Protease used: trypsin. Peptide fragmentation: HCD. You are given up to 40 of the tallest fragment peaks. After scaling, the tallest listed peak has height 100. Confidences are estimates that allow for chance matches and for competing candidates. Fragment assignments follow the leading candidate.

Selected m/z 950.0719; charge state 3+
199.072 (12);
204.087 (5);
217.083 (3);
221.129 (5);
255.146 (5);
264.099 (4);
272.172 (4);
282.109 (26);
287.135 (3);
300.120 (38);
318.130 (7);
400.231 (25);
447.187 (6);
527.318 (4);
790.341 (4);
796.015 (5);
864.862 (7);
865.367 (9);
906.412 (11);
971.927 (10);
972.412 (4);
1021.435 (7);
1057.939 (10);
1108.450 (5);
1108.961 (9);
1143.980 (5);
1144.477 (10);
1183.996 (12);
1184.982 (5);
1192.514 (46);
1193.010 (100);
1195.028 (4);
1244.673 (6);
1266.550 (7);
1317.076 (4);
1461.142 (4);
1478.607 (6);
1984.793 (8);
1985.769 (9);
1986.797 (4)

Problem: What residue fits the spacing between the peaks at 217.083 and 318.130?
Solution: A residue mass of 101.048, that of threonine (T), matches the observed gap of 101.047.

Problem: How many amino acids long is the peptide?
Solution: It has 25 residues.

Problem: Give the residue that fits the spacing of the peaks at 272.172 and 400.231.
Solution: gap=128.059; residue=glutamine (Q); residue mass=128.059

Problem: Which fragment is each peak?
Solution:
y2 +PR	272.172
y3 +Q	400.231
y7	906.412
y8 +D	1021.435
y14^2	864.862
y18^2	1057.939
y19^2 +T	1108.450
y20^2 +A	1143.980
y21^2 +P	1192.514
b2 +DT	217.083
b3 +T	318.130
y2-NH3	255.146
y21-NH3^2	1183.996
b2-H2O	199.072
b3-H2O	300.120
b4-H2O	447.187
y14^2 M+1	865.367
y19^2 M+1	1108.961
y20^2 M+1	1144.477
y21^2 M+1	1193.010

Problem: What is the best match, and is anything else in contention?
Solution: DTTFPATGDVDRYESGDDNNYDQPR (confident)

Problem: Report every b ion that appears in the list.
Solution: b2 and b3.

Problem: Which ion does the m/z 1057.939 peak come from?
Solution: m/z 1057.939 is assigned as y18^2, that is, the last 18 residues (GDVDRYESGDDNNYDQPR), charge 2+.

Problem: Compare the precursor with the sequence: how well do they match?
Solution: The theoretical value, m/z 950.0691, yields a relative error of +2.9 ppm.